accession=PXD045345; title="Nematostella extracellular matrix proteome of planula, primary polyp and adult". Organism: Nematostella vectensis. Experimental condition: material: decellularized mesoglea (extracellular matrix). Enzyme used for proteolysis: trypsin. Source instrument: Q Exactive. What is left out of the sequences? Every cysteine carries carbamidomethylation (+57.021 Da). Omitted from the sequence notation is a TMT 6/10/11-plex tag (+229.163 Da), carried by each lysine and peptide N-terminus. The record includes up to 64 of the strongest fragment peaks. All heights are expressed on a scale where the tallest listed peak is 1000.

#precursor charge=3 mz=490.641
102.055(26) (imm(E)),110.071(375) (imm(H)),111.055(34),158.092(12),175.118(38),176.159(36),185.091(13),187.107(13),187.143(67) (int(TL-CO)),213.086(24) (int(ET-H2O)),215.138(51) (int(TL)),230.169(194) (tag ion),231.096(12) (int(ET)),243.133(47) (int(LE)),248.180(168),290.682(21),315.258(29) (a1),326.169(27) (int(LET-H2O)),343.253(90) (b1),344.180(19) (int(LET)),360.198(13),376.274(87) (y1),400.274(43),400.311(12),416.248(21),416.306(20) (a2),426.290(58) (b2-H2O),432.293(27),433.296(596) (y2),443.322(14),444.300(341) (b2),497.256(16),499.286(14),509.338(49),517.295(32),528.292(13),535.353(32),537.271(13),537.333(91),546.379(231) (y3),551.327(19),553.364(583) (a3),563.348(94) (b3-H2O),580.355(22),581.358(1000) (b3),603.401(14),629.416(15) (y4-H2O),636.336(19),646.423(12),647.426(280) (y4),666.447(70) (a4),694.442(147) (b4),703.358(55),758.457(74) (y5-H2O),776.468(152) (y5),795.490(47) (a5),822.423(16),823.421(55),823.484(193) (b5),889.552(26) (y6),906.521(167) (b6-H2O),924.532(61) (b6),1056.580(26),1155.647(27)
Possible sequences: {"LTHLETLGK": "almost certain, 99%"}
PTMs: only the fixed ones; Molecular formula: C61[13C]8H118N14[15N]2O18; Calculated monoisotopic mass: 1468.9019 Da; Bonds covered: 8 of 8; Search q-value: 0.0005; From protein: Endophilin-B1 (NEMVEDRAFT_v1g169360, A7SDK8); Stretches of unproven order: none